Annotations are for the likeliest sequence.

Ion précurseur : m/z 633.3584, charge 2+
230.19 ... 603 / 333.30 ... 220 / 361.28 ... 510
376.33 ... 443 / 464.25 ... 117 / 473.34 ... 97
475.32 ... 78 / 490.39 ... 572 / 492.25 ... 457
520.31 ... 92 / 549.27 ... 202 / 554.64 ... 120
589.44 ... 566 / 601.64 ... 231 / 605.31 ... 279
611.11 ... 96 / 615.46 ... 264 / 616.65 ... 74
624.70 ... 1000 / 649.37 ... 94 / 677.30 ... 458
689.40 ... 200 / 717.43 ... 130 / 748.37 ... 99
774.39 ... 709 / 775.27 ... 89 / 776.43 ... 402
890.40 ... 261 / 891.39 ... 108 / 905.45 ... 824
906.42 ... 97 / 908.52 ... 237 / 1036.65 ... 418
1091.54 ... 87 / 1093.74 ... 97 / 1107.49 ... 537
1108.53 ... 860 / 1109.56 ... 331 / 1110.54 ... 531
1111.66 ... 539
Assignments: a1 = 333.30; b1 = 361.28; y1 = 376.33; a2 = 464.25; y2-NH3 = 473.34; b2-NH3 = 475.32; y2 = 490.39; b2 = 492.25; b3 = 549.27; y3 = 589.44; precursor-H2O++ = 624.70; a4 = 649.37; b4 = 677.30; y4 = 717.43; a5 = 748.37; y5 = 774.39; y5 isotope = 775.27; b5 = 776.43; b6 = 890.40; b6 isotope = 891.39; y6 = 905.45; y6 isotope = 906.42
Peptide matches: {"[+229.1629]-MMGQVNK[+229.1629]": 0.99}
Modifications: a TMT 6/10/11-plex tag on the N-terminus and a TMT 6/10/11-plex tag on K7; Elemental formula: C48[13C]8H98N12[15N]2O14S2; Theoretical neutral mass: 1264.7037 Da; Backbone bonds with an ion: 6 of 6; Protein's organism: Mus musculus; Termini: one end was not made by the enzyme; Order taken from the database: none

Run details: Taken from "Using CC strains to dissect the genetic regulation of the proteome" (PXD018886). The sample was sourced from Mus musculus. Sample details: material: liver; strain: Collaborative Cross inbred strains (mixed); mixed: 10 Collaborative Cross mice of both sexes plus pooled reference channel. The protease here was trypsin. Fragment spectra were generated by CID and measured on Orbitrap Fusion Lumos. Low-resolution MS/MS; allow 0.5 m/z on fragment masses.